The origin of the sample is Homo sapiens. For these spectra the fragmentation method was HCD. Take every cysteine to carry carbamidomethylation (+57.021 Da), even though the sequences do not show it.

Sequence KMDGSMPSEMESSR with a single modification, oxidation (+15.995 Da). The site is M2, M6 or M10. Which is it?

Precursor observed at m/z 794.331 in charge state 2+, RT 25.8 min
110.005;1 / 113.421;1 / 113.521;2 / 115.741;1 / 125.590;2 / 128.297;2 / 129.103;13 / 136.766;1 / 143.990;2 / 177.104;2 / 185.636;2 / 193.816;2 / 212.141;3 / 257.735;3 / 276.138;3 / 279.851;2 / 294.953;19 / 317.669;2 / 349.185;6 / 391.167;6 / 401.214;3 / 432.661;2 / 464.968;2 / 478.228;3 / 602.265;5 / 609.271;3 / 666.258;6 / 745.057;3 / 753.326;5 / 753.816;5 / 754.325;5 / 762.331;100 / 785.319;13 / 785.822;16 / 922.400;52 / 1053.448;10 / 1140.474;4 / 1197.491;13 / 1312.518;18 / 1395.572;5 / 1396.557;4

Position of the modification: M2. Written out: KM[+15.9949]DGSMPSEMESSR. Judged by y(9) at 1053.448, y(11) at 1197.491 and y(12) at 1312.518, the fit is to M2 and not to M6. Take y(8) at 922.400, y(11) at 1197.491 and y(12) at 1312.518: this evidence fits M2 and not M10.

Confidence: 0.99
Fragment annotation: b(2)-64 (212.141); b(2) (276.138); y(3) (349.185); b(3) (391.167); y(4) (478.228); b(6)-64 (602.265); y(5) (609.271); b(6) (666.258); precursor-64^2+ (762.331); precursor-18^2+ (785.319); precursor-17^2+ (785.822); y(8) (922.400); y(9) (1053.448); y(10) (1140.474); y(11) (1197.491); y(12) (1312.518)